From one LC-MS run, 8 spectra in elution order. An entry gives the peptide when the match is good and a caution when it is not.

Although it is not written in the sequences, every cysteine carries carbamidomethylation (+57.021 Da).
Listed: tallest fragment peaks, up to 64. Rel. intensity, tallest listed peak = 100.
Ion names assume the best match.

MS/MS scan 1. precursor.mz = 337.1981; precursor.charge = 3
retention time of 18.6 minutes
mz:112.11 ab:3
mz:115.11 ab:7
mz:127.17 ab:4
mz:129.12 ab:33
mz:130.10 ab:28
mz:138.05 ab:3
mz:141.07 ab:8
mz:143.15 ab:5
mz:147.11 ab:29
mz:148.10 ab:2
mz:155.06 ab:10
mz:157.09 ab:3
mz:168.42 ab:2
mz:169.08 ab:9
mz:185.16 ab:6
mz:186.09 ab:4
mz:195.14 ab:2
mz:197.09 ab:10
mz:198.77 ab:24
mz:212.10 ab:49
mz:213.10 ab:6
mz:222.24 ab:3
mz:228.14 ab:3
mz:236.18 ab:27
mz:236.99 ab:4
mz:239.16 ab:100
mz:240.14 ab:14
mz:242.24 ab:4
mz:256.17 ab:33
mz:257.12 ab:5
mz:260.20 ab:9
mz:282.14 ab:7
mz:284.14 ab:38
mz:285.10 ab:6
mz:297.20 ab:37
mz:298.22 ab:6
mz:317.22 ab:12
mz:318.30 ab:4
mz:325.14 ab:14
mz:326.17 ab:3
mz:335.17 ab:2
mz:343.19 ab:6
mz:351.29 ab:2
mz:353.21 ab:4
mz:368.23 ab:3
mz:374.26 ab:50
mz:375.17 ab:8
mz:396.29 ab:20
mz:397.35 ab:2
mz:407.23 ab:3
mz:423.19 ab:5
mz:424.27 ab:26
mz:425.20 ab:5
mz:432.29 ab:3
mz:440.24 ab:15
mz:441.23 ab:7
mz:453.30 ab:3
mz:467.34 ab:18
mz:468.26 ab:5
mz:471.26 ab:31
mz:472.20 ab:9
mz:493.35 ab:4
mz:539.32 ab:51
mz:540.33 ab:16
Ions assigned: 147.11 y1 | 260.20 y2 | 317.22 y3 | 374.26 y4 | 471.26 y5 | 236.18 y5(2+) | 256.17 b2 | 353.21 b3 | 424.27 b4 | 539.32 b5 | 432.29 b9(2+) | 239.16 b2-NH3 | 335.17 b3-H2O | 407.23 b4-NH3 | 228.14 a2 | 325.14 a3 | 396.29 a4 | 375.17 y4 isotope | 425.20 b4 isotope | 472.20 y5 isotope | 540.33 b5 isotope
Possible identities:
  VRPADPGGLK [98%]
Formula: C44H76N14O13; Error: +0.8 ppm

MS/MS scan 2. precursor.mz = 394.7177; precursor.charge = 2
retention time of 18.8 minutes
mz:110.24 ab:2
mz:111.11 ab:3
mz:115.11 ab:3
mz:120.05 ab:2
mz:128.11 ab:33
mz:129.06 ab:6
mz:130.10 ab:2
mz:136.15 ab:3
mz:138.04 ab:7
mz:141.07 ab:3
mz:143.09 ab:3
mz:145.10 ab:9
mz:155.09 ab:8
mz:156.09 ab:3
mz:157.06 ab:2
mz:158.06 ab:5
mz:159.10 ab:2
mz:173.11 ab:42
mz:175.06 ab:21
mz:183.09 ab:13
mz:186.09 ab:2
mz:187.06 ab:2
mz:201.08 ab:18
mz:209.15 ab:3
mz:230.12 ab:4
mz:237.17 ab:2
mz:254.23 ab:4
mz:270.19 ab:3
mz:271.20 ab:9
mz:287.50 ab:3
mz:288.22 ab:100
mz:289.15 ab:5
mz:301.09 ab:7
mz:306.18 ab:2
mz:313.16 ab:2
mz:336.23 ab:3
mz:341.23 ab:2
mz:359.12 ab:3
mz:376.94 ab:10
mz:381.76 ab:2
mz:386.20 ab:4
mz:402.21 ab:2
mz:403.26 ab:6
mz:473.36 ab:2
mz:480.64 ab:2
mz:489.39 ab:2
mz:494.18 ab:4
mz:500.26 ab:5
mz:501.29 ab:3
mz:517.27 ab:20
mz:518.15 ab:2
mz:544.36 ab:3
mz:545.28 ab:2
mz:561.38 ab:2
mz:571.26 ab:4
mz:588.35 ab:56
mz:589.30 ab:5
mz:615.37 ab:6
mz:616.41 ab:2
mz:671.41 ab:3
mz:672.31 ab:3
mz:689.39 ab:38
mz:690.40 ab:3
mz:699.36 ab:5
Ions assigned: 175.06 y1 | 288.22 y2 | 403.26 y3 | 517.27 y4 | 588.35 y5 | 689.39 y6 | 201.08 b2 | 501.29 b5 | 158.06 y1-NH3 | 270.19 y2-H2O | 271.20 y2-NH3 | 500.26 y4-NH3 | 571.26 y5-NH3 | 671.41 y6-H2O | 672.31 y6-NH3 | 183.09 b2-H2O | 254.23 b3-H2O | 173.11 a2 | 518.15 y4 isotope | 589.30 y5 isotope | 690.40 y6 isotope
Possible identities:
  VTANDLR [98%]
Formula: C32H57N11O12; Error: +2.6 ppm

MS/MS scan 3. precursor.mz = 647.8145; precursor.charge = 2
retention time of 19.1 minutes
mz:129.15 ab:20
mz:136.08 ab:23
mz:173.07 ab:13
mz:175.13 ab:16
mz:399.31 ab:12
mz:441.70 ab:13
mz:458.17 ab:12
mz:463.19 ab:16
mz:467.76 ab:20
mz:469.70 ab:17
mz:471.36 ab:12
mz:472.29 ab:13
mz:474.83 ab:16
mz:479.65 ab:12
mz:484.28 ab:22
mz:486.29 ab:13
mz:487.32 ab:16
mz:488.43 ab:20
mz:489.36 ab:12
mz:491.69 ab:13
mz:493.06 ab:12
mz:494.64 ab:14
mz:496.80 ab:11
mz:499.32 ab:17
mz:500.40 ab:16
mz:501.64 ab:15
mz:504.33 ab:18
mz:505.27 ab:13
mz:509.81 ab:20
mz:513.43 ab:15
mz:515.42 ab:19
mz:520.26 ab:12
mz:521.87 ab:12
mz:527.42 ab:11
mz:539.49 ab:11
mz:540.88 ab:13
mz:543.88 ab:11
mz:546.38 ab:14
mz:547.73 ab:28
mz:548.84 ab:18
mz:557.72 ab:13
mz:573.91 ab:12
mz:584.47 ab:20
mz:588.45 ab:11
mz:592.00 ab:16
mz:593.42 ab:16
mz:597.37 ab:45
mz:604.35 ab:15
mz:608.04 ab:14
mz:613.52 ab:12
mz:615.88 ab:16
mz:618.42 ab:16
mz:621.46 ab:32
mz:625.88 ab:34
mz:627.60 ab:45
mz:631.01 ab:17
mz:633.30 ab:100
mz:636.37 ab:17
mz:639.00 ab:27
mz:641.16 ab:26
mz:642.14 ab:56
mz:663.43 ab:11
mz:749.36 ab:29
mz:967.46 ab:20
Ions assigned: 175.13 y1 | 493.06 y4 | 621.46 y5 | 749.36 y6 | 967.46 y8 | 484.28 y8(2+) | 597.37 y10(2+) | 399.31 b4 | 546.38 b5 | 639.00 p-H2O(2+)
Possible identities:
  TPEAFKQACSR [90%]
Formula: C54H87N17O18S; Error: +0.7 ppm

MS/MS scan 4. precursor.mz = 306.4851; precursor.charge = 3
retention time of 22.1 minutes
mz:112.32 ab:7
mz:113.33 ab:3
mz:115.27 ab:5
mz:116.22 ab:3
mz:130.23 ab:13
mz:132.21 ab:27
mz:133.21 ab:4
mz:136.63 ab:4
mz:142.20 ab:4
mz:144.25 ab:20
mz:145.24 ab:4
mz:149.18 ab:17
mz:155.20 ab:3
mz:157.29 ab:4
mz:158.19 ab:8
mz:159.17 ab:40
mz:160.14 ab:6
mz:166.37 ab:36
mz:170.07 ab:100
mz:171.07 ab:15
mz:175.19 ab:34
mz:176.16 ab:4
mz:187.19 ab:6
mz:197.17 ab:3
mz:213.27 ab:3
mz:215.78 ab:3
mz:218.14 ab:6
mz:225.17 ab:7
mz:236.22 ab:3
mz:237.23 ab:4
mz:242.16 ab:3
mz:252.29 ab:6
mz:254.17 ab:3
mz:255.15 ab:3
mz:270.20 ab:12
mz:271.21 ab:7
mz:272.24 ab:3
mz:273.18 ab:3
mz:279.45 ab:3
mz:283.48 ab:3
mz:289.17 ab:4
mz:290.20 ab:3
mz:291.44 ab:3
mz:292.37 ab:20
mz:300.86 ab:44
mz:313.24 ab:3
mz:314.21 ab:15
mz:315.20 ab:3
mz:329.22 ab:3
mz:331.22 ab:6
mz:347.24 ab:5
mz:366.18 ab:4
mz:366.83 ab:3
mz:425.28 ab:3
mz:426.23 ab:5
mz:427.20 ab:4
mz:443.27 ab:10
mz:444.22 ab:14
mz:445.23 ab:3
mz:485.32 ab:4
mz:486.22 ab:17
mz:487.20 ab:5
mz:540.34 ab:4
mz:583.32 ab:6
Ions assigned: 175.19 y1 | 331.22 y2 | 166.37 y2(2+) | 314.21 y2-NH3 | 486.22 y4-NH3 | 159.17 imm(W) | 487.20 y4-NH3 isotope
Possible identities:
  WMPGDRR [90%]
Formula: C39H60N14O10S; Error: -0.3 ppm

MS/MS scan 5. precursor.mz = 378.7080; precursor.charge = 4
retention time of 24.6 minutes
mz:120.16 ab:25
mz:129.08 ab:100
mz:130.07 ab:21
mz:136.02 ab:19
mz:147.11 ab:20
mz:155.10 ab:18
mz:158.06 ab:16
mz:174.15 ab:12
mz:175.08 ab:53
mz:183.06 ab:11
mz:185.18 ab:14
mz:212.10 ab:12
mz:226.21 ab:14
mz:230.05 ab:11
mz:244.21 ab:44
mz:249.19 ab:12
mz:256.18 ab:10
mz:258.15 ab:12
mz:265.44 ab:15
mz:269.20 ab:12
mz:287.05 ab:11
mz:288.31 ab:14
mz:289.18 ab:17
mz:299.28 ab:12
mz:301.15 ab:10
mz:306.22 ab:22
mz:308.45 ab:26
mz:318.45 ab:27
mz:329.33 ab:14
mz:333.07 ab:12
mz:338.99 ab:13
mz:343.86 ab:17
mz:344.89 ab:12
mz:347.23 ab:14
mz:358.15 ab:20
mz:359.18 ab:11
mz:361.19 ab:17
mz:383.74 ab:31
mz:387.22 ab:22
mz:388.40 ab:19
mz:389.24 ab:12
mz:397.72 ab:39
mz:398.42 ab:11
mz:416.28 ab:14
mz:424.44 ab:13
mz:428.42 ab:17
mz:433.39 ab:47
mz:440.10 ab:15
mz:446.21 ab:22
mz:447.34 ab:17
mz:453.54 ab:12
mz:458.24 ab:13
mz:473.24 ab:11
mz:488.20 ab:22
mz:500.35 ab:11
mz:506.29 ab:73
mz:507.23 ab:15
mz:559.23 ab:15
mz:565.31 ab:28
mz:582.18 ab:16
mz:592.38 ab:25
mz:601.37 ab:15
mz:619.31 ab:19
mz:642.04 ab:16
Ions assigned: 175.08 y1 | 306.22 y2 | 506.29 y4 | 619.31 y5 | 592.38 y10(2+) | 642.04 y11(2+) | 230.05 b2 | 397.72 b7(2+) | 329.33 b3 or b6(2+) | 428.42 y7(2+) or y11(3+) | 507.23 y4 isotope
Possible identities:
  TKVGDRHVLEAMR [90%]
Formula: C63H110N22O19S; Error: -0.6 ppm

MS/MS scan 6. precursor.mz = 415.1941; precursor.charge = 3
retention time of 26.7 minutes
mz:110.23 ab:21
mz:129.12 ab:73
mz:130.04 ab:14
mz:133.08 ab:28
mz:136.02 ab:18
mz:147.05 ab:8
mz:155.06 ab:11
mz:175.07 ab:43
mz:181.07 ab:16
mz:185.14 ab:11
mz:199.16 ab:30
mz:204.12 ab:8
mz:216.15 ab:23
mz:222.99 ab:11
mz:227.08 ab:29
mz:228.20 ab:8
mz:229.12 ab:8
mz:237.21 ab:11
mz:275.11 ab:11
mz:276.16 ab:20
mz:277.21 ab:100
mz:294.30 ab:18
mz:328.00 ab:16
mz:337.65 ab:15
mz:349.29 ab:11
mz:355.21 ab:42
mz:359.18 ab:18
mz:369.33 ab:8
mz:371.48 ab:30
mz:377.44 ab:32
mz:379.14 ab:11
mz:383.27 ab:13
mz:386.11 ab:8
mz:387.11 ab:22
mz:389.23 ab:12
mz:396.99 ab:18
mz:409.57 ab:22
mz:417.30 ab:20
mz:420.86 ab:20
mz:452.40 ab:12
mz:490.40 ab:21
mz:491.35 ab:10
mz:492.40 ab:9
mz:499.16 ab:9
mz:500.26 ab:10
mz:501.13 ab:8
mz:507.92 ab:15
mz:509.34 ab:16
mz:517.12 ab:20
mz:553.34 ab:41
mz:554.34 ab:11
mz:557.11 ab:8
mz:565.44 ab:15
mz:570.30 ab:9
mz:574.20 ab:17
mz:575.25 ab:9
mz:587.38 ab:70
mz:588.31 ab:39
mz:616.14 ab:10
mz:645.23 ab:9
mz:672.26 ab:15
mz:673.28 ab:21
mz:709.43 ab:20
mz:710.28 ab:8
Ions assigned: 175.07 y1 | 359.18 y3 | 553.34 y5 | 277.21 y5(2+) | 709.43 y7 | 355.21 y7(2+) | 420.86 y8(2+) | 386.11 b3-H2O | 216.15 a2 | 110.23 imm(H) | 554.34 y5 isotope | 710.28 y7 isotope
Possible identities:
  QDCMGVHGIAR [95%]
Formula: C49H82N18O16S2; Error: +0.6 ppm

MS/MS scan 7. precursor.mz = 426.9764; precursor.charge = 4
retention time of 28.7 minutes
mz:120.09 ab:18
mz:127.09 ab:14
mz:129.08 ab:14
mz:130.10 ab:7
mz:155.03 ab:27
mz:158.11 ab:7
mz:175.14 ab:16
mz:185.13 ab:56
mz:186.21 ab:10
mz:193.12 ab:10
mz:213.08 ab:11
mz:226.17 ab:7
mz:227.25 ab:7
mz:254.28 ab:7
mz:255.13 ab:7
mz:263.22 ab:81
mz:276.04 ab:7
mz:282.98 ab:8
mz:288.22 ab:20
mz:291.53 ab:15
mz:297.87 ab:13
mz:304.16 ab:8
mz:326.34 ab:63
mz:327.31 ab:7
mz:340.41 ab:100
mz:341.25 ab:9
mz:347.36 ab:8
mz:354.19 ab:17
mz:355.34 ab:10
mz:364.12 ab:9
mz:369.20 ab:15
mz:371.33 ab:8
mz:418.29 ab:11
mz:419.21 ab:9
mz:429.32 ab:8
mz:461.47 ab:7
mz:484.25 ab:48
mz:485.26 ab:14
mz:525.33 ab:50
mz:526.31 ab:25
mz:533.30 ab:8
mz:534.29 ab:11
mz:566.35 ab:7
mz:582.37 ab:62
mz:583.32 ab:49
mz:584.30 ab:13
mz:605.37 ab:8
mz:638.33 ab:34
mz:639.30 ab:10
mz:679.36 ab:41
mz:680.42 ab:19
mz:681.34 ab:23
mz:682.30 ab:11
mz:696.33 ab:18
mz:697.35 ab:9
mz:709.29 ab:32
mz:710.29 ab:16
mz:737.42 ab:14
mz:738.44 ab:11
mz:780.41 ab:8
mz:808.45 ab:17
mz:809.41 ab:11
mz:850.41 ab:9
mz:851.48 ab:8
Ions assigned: none
Possible identities: unassigned

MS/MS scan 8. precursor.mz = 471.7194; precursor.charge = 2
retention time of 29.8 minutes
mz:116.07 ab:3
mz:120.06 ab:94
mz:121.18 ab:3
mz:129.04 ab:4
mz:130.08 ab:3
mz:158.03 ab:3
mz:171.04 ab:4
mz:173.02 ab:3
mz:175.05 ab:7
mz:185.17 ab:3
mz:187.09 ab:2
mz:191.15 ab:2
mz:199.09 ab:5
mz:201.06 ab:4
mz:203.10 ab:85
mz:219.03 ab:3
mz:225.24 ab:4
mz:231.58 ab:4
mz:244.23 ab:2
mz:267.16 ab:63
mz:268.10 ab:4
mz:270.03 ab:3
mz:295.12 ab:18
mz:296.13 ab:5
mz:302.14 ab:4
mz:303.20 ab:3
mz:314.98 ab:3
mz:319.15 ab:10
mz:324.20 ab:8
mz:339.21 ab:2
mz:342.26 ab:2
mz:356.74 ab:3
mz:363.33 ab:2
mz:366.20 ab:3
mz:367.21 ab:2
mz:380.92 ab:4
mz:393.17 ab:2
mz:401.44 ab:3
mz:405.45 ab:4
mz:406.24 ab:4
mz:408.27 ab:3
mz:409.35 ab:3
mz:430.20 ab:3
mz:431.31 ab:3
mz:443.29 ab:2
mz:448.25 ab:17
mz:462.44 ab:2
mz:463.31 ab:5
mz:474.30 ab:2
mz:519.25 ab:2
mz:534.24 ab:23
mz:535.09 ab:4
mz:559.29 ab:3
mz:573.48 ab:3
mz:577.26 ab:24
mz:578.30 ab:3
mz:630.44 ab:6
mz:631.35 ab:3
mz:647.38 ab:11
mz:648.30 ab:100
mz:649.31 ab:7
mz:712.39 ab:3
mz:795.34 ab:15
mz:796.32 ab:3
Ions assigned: 175.05 y1 | 319.15 y3 | 448.25 y4 | 577.26 y5 | 648.30 y6 | 795.34 y7 | 295.12 b2 | 366.20 b3 | 158.03 y1-NH3 | 302.14 y3-NH3 | 430.20 y4-H2O | 559.29 y5-H2O | 267.16 a2 | 578.30 y5 isotope | 649.31 y6 isotope | 796.32 y7 isotope
Possible identities:
  FFAEESGR [98%]
Formula: C42H59N11O14; Error: -0.1 ppm

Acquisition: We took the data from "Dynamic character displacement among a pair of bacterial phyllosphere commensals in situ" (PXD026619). Organisms in this study: Rhizobium sp. Leaf68 and Sphingomonas sp. Leaf257. The proteins underwent trypsin digestion. Instrument and fragmentation method: Orbitrap Fusion, HCD. Fragment masses are of low resolution, good to about 0.5 m/z.